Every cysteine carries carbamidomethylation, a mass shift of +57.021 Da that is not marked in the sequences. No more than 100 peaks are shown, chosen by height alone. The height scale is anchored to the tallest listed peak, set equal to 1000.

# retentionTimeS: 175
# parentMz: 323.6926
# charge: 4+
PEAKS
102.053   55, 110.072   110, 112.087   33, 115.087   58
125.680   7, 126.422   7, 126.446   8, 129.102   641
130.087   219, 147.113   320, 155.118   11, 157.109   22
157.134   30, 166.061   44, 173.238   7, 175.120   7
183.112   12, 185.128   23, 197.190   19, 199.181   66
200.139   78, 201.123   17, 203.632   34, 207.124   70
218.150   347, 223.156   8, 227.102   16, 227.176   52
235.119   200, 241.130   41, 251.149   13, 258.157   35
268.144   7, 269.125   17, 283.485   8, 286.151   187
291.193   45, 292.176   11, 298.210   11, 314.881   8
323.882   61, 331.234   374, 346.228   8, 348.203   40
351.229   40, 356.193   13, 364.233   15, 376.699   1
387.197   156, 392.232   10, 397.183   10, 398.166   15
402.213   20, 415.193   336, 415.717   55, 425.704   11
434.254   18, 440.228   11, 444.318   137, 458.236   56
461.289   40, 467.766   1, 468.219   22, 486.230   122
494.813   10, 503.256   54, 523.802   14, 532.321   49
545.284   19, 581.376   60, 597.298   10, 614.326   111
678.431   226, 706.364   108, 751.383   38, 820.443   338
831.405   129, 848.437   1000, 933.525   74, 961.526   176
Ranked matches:
- REEAKPHILAK - 0.99
PTMs: none
Theoretical neutral mass: 1290.7408 Da
Precursor mass error: +0.4 ppm
Explained intensity: 89%
Bonds covered: 9 of 10
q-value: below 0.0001
Species: Sordaria macrospora
Order taken from the database: R1-E2
Matched peaks: 110.072 -> Imm-H; 112.087 -> Imm-R-NH3; 129.102 -> y1-H2O; 130.087 -> y1-NH3; 147.113 -> y1; 157.134 -> LA-CO internal; 185.128 -> LA internal; 199.181 -> IL-CO internal; 200.139 -> y2-H2O; 201.123 -> y2-NH3; 207.124 -> PH-CO internal; 218.150 -> y2; 223.156 -> HI-CO internal; 227.176 -> IL internal; 235.119 -> PH internal; 251.149 -> HI internal; 258.157 -> a2; 268.144 -> b2-H2O; 269.125 -> b2-NH3; 283.485 -> b7+++; 286.151 -> b2; 291.193 -> y5++; 331.234 -> y3; 348.203 -> PHI internal; 356.193 -> b6++; 364.233 -> HIL internal; 387.197 -> a3; 397.183 -> b3-H2O; 398.166 -> b3-NH3; 415.193 -> b3; 415.717 -> b7-H2O++; 434.254 -> AKPH internal; 444.318 -> y4; 458.236 -> a4; 461.289 -> PHIL internal; 468.219 -> b4-H2O; 486.230 -> b4; 532.321 -> PHILA internal; 581.376 -> y5; 597.298 -> b5-NH3; 614.326 -> b5; 678.431 -> y6; 820.443 -> a7; 831.405 -> b7-NH3; 848.437 -> b7; 933.525 -> a8; 961.526 -> b8

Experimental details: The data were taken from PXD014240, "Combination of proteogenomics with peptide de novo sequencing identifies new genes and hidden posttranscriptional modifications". The biological material was derived from Sordaria macrospora. Sample conditions: strain: R19027 (wild type); genotype: wild type; genome: PRJNA391581; material: mycelium; time: 7 days; medium: BMM liquid medium; method: trypsin digestion, pH 8. The sample was digested using trypsin.